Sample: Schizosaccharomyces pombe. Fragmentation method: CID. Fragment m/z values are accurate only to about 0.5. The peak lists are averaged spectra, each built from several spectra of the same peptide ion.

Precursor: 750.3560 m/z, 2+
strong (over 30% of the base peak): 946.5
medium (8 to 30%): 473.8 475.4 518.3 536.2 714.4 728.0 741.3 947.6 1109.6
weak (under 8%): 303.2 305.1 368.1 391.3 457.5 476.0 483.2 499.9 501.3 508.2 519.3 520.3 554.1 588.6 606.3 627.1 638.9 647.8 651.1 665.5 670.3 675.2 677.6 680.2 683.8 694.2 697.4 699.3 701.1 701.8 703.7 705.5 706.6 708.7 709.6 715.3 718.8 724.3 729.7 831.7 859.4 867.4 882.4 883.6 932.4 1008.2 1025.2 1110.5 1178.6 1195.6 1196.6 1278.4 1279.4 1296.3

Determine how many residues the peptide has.
Number of residues: 14.

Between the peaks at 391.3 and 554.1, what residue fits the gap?
Between the peaks lies a gap of 162.8, matching tyrosine (Y), for which the residue mass is 163.1.

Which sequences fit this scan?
{"STDSYPM(ox)NIGLTGK": "99%"}

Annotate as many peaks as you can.
946.5 is y9 | 947.6 is y9 isotope | 741.3 is prec-H2O++ | 536.2 is b5-H2O | 475.4 is y5 | 1109.6 is y10 | 473.8 is y9++ | 554.1 is b5 | 305.1 is y3 | 1110.5 is y10 isotope | 1195.6 is b11 | 391.3 is b4

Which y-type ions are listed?
y3, y5, y9 and y10.